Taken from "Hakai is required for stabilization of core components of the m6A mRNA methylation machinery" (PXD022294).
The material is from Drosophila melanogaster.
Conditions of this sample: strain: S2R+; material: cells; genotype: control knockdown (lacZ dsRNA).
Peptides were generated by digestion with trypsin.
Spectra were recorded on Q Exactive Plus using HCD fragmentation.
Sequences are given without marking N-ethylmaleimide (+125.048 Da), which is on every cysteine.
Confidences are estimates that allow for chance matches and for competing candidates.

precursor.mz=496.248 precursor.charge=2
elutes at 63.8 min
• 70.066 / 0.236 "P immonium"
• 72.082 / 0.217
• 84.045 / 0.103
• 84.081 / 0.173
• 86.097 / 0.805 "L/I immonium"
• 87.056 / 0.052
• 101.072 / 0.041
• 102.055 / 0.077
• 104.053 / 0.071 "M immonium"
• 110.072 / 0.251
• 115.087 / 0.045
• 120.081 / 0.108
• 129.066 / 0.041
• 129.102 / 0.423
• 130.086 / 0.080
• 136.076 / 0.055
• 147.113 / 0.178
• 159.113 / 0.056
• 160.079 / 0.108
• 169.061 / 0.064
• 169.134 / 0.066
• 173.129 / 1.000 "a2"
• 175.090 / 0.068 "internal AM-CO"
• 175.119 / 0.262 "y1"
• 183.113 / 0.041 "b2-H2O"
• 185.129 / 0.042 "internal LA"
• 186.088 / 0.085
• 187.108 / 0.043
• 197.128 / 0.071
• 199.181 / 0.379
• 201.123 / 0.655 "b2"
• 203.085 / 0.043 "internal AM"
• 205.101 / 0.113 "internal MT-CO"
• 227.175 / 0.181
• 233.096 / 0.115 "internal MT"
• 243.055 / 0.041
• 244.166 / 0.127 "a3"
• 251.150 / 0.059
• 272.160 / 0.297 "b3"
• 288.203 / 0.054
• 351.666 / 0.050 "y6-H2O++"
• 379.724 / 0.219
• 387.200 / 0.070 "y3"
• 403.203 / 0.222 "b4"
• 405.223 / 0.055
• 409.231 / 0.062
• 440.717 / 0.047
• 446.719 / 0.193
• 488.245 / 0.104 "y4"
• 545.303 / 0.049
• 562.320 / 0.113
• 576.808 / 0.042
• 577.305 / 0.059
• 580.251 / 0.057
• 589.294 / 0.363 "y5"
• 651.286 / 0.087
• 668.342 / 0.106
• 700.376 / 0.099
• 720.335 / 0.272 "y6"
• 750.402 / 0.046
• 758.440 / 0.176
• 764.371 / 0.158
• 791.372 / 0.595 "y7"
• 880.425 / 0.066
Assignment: SLAMTTPDR, confident, 99%
Modifications: none
Bond coverage: 6 of 8
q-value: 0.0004
From protein: Dynein heavy chain, cytoplasmic (Dhc64C, P37276)
Location: 2023-2031
Species: Drosophila melanogaster
Neutral mass: 990.481 Da
Stretches of unproven order: S1-L2, P7-D8